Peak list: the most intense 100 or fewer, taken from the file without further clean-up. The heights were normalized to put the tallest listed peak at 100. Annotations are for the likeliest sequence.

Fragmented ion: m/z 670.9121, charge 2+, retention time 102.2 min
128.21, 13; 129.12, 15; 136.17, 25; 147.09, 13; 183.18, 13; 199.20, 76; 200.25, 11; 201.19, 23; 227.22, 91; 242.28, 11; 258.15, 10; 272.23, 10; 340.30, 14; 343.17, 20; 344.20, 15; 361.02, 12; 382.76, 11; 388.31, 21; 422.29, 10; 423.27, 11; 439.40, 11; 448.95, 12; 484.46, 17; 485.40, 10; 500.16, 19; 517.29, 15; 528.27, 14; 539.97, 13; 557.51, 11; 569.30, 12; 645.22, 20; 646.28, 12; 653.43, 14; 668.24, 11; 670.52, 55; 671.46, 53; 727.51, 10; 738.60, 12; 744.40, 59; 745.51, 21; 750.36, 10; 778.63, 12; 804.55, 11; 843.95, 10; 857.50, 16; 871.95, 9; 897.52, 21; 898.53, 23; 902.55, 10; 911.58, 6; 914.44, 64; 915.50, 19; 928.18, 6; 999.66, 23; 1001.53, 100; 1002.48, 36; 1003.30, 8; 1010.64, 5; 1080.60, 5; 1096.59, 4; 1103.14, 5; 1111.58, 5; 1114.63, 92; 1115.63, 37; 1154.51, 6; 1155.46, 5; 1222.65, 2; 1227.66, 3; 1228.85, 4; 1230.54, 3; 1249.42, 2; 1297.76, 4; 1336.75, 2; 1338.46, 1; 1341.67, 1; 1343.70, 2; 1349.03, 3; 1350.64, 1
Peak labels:
mz,ion
147.09,y1 +K
388.31,y4 +GLA
517.29,y5 +E
645.22,y6 +Q
744.40,y7 +V
857.50,y8 +I
914.44,y9 +G
1001.53,y10 +S
1114.63,y11 +L
1227.66,y12 +L
227.22,b2 +LL
340.30,b3 +L
1010.64,b10
129.12,y1-H2O
201.19,y2-NH3
500.16,y5-NH3
897.52,y9-NH3
1096.59,y11-H2O
199.20,a2
745.51,y7 isotope
915.50,y9 isotope
1002.48,y10 isotope
1115.63,y11 isotope
Likeliest peptide: LLLSGIVQEGLAK
Confidence: 0.99
Modified residues: none | Error: +1.6 ppm | Share of listed intensity explained: 56% | Backbone bonds with an ion: 11 of 12 | Measured neutral mass: 1339.810 Da | Specificity: one end was not made by the enzyme

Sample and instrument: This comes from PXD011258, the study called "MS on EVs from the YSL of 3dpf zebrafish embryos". The sample was taken from Danio rerio. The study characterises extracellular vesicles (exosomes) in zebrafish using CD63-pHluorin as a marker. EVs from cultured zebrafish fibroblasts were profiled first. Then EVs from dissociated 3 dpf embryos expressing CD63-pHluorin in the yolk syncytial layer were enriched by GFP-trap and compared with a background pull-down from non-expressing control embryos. Sample conditions: material: extracellular vesicles. The protease used was trypsin. Instrument = LTQ Orbitrap; fragmentation = HCD. Fragments were measured at unit resolution, so match them within 0.5 m/z.